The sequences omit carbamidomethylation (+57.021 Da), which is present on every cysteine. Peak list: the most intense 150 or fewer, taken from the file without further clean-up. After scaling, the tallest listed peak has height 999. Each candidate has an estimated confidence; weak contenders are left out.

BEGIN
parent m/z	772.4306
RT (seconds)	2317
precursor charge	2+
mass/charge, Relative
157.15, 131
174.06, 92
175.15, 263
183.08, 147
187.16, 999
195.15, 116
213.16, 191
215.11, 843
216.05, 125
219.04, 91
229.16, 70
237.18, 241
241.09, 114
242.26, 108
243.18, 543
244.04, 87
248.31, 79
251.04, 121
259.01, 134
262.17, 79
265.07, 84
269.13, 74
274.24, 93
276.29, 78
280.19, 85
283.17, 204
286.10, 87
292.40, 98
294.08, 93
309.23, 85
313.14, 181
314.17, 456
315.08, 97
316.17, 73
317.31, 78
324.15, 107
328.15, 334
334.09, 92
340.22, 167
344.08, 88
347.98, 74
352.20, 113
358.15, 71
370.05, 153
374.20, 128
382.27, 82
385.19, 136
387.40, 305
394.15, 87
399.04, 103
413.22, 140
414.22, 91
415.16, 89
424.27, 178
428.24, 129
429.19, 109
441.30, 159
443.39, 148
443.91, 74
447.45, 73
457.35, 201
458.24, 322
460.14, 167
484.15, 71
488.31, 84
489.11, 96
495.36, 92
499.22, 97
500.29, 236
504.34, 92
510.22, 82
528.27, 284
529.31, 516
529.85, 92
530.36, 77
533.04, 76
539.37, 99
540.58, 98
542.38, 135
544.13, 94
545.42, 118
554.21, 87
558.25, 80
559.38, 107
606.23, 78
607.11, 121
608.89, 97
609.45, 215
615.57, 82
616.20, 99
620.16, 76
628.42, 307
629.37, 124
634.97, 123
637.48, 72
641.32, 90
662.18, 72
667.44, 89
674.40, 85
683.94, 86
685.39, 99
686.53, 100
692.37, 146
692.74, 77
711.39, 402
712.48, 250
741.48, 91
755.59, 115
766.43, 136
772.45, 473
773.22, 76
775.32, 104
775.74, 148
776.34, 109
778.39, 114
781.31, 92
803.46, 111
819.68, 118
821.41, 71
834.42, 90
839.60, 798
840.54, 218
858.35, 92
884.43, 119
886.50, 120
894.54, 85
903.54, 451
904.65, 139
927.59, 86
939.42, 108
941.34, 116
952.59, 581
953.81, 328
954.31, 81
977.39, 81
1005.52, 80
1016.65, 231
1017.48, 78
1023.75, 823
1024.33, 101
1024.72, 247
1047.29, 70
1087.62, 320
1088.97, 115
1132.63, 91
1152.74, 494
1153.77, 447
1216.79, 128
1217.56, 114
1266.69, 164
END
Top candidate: DVLEAIQM[Oxidation]VAALVR
Estimated confidence: 0.99
Modifications: oxidation on M8
Elemental formula: C67H118N18O21S
Calculated mass: 1542.8440 Da
Precursor error: +1.7 ppm
Matched intensity: 27%
Bonds covered: 11 of 13
From protein: K Homology domain-containing protein (CHLRE_17g707400v5, A0A2K3CPC9)
Location: 617-630
Taxon: Chlamydomonas reinhardtii
Measured neutral mass: 1542.847 Da
Order not shown by the fragments: D1-V2, Q7-M8
Fragment ions:
ion	m/z
a2	187.16
b2	215.11
y5	529.31
y8	903.54
b3	328.15
y4	458.24
y10	1087.62
y6	628.42
y3	387.40
b5	528.27
y1	175.15
a5	500.29
y9	1016.65
b4	457.35
y4-NH3	441.30
y8 isotope	904.65
y1-H2O	157.15
y11	1216.79
y6 isotope	629.37
y8-NH3	886.50
y2	274.24
b6	641.32
b5-H2O	510.22
y9 isotope	1017.48

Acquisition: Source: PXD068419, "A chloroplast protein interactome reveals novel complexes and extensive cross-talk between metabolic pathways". Sample: Chlamydomonas reinhardtii. Sample details: material: cells; genotype: expressing Venus-3xFLAG-tagged chloroplast protein; treatment: anti-FLAG affinity purification; medium: TP medium, air bubbling, 150 umol photons m-2 s-1 light; extract: FLAG pull-down eluate, in-gel tryptic digest. Protease for the digest: trypsin. Acquisition instrument: Orbitrap Fusion Lumos. Low-resolution MS/MS; allow 0.5 m/z on fragment masses.